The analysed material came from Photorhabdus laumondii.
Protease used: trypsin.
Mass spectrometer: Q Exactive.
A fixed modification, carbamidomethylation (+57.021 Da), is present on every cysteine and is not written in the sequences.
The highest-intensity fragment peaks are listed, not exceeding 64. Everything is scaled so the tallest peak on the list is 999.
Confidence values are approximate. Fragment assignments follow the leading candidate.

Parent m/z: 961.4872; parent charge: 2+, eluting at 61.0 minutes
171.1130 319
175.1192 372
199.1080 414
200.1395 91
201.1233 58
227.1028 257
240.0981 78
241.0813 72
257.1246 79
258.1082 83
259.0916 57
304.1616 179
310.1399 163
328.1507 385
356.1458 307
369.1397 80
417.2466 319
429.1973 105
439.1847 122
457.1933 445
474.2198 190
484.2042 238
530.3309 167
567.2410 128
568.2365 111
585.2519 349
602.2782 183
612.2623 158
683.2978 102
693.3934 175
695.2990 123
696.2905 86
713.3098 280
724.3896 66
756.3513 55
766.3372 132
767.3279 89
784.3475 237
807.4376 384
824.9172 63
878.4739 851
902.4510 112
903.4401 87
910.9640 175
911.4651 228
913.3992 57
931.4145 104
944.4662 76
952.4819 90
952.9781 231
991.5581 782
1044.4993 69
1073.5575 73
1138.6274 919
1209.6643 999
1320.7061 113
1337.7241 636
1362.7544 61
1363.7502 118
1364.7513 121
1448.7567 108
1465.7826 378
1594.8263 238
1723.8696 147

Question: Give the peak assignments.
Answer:
  175.1192 y1
  304.1616 y2
  417.2466 y3
  530.3309 y4
  693.3934 y5
  807.4376 y6
  878.4739 y7
  991.5581 y8
  1138.6274 y9
  1209.6643 y10
  1337.7241 y11
  1465.7826 y12
  1594.8263 y13
  1723.8696 y14
  910.9640 y15^2
  199.1080 b2
  328.1507 b3
  457.1933 b4
  585.2519 b5
  713.3098 b6
  784.3475 b7
  931.4145 b8
  1044.4993 b9
  1320.7061 y11-NH3
  1448.7567 y12-NH3
  724.3896 y12-H2O^2
  902.4510 y15-NH3^2
  310.1399 b3-H2O
  439.1847 b4-H2O
  567.2410 b5-H2O
  695.2990 b6-H2O
  696.2905 b6-NH3
  766.3372 b7-H2O
  767.3279 b7-NH3
  913.3992 b8-H2O
  171.1130 a2
  429.1973 a4
  756.3513 a7
  952.4819 precursor-H2O^2
  952.9781 precursor-NH3^2
  227.1028 internal PE
  240.0981 internal EQ-H2O
  241.0813 internal EE-H2O
  257.1246 internal QQ
  258.1082 internal EQ
  259.0916 internal EE
  356.1458 internal PEE
  484.2042 internal PEEQ
  612.2623 internal PEEQQ
  683.2978 internal PEEQQA
  911.4651 y15^2 iso1

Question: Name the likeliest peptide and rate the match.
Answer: TPEEQQAFLANYILER
Est. probability: 0.99

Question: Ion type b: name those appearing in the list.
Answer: b2, b3, b4, b5, b6, b7, b8 and b9.

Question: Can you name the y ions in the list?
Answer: y1, y2, y3, y4, y5, y6, y7, y8, y9, y10, y11, y12, y13, y14 and y15.

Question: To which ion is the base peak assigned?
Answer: The peak at m/z 1209.6643 is the ion y10, which here means the last 10 residues (AFLANYILER), charge 1+.

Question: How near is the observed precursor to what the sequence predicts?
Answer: +0.9 ppm, based on a calculated m/z of 961.4863.